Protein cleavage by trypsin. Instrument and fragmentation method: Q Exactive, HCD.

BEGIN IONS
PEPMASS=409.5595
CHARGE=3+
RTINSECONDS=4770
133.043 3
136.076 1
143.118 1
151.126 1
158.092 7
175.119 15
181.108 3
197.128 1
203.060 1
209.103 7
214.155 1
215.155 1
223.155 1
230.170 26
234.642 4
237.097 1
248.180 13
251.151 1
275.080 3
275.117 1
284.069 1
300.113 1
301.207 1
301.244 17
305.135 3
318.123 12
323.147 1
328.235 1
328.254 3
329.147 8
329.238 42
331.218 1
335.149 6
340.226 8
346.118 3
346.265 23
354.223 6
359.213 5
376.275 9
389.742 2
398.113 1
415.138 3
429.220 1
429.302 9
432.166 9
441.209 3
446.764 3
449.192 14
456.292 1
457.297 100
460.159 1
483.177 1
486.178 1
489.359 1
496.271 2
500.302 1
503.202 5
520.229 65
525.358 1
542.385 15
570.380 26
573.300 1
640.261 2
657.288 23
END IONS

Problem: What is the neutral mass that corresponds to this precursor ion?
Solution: 1225.657 Da, i.e. (m/z − 1.00728) × 3.

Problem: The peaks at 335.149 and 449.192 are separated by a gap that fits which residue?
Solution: Gap: 114.043 | Match: asparagine (N) | Residue mass: 114.043

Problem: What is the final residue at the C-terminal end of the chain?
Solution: Arginine (R)

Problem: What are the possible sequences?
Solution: (+229.16)-VQIHANC(+57.02)R, probability 99%

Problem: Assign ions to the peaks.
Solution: imm. C(cam) (133.043), y1-NH3 (158.092), y1 (175.119), int. HA-CO (181.108), int. HA (209.103), int. IH-CO (223.155), tag ion (230.170), int. IH (251.151), int. NC(+57.02) (275.080), a1 (301.244), y2-NH3 (318.123), int. HAN (323.147), y5++ (329.147), b1 (329.238), y2 (335.149), int. ANC(+57.02) (346.118), b4++ (354.223), b5++ (389.742), a2 (429.302), y3-NH3 (432.166), y7-NH3++ (441.209), b6++ (446.764), y3 (449.192), b2 (457.297), int. HANC(+57.02) (483.177), y4-NH3 (503.202), y4 (520.229), a3 (542.385), b3 (570.380), y5-NH3 (640.261), y5 (657.288)